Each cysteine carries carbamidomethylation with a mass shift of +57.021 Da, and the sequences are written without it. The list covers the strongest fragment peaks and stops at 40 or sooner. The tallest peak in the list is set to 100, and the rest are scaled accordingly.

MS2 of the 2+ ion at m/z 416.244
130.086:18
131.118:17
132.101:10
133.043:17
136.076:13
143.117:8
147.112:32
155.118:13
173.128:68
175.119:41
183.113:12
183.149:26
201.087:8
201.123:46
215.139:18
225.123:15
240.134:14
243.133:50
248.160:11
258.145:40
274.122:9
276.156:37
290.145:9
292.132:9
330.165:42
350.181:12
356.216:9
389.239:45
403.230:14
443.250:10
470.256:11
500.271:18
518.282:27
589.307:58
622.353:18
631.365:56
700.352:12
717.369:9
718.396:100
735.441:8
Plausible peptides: {"LSLEELK": "75%", "SLELLEK": "10%", "LSLELEK": "10%"}
Measured neutral mass: 830.473 Da
Annotation (top candidate): 130.086 y1-NH3, 147.112 y1, 173.128 a2, 183.113 b2-H2O, 201.123 b2, 215.139 int(LE-CO), 225.123 int(LE-H2O), 243.133 int(LE), 330.165 int(SLE), 389.239 y3, 443.250 b4, 500.271 y4-H2O, 518.282 y4, 631.365 y5, 718.396 y6

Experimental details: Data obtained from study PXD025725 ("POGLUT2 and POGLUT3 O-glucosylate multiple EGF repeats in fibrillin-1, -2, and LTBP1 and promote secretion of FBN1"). The sample was prepared from Homo sapiens. Recorded for this sample: strain: HEK293T; material: recombinant protein purified from conditioned medium; genotype: wild type; protein: FBN1 N-terminal fragment. The peptides result from digestion with trypsin. Acquisition details: instrument Q Exactive, fragmentation HCD.